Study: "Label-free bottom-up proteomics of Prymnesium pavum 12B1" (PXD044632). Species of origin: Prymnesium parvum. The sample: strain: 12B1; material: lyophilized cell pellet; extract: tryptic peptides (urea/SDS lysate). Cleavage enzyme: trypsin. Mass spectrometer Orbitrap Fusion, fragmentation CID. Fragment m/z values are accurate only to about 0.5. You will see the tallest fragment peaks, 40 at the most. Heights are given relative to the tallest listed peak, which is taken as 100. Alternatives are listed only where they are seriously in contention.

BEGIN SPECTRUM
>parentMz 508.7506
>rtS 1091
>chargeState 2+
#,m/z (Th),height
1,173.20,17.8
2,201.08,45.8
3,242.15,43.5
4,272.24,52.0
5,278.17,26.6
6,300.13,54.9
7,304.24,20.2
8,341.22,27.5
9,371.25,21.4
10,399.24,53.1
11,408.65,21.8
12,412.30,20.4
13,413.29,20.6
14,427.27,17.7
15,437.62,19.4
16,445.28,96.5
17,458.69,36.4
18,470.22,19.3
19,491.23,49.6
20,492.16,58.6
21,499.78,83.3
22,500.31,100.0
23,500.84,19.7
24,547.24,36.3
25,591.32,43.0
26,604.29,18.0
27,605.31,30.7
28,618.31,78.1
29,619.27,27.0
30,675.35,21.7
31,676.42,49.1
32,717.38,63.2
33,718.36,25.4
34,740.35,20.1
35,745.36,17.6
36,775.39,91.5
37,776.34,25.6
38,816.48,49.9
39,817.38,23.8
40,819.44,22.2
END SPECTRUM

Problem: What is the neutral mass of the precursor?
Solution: 1015.487 Da, calculated as (m/z − 1.00728) × 2.

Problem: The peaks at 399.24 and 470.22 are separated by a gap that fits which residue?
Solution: The spacing of 70.98 matches alanine (A), whose residue mass is 71.04.

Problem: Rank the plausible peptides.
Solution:
  AEVVAQDER - almost certain

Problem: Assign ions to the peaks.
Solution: 304.24 -> y2, 547.24 -> y4, 618.31 -> y5, 717.38 -> y6, 816.48 -> y7, 408.65 -> y7^2, 201.08 -> b2, 300.13 -> b3, 399.24 -> b4, 470.22 -> b5, 173.20 -> a2, 272.24 -> a3, 371.25 -> a4, 499.78 -> precursor-H2O^2, 619.27 -> y5+i, 718.36 -> y6+i, 817.38 -> y7+i

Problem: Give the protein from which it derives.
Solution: 3-dehydroquinate synthase (AB1Y20_023263, A0AB34JDK8), residues 267 to 275.

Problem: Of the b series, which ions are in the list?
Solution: b2, b3, b4 and b5.